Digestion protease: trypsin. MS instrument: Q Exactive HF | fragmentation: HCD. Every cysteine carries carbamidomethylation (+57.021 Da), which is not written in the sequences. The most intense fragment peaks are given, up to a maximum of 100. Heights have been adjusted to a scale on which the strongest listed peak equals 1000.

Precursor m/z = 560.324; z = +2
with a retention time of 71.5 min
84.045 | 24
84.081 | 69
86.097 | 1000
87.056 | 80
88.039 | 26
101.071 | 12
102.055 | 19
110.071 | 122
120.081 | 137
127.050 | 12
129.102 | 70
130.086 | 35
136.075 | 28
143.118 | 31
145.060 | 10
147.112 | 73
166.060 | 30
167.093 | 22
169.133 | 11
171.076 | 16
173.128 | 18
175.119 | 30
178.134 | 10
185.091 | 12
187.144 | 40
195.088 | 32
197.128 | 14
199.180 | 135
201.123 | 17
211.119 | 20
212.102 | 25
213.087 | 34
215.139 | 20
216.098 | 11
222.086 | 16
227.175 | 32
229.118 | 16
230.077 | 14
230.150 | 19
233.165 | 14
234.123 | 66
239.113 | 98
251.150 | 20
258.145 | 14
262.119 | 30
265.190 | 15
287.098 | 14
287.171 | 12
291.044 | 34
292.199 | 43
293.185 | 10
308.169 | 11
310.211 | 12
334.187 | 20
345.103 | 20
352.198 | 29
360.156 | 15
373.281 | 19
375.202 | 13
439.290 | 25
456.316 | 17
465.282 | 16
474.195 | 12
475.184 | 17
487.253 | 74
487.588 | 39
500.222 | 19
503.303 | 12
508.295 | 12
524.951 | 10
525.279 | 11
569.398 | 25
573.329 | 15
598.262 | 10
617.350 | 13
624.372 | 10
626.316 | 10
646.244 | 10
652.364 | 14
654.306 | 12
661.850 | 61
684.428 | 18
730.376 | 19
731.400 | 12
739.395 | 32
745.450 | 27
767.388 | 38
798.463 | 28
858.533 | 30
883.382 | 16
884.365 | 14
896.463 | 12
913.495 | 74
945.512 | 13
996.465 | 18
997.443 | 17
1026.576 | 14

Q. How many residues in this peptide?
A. Length: 9 residues.

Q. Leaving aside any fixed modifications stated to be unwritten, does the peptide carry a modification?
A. None.

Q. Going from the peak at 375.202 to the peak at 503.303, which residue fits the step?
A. The step is 128.101; lysine (K) has residue mass 128.095 and matches it.

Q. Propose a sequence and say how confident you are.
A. {"NFLKDLLEK": "98%"}

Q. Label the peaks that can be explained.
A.
84.045	imm(E-H2O)
84.081	imm(K-NH3)
86.097	imm(L/I)
87.056	a1
88.039	imm(D)
102.055	imm(E)
120.081	imm(F)
129.102	y1-H2O
130.086	y1-NH3
147.112	y1
199.180	int(LL-CO)
201.123	int(DL-CO)
227.175	int(LL)
229.118	int(DL)
234.123	a2
258.145	y2-H2O
262.119	b2
375.202	b3
503.303	b4
617.350	y5
731.400	b6
745.450	y6
858.533	y7

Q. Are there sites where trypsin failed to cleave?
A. n = 1; after K4.

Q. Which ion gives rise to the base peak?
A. The signal at m/z 86.097 corresponds to imm(L/I), namely the immonium ion of leucine or isoleucine.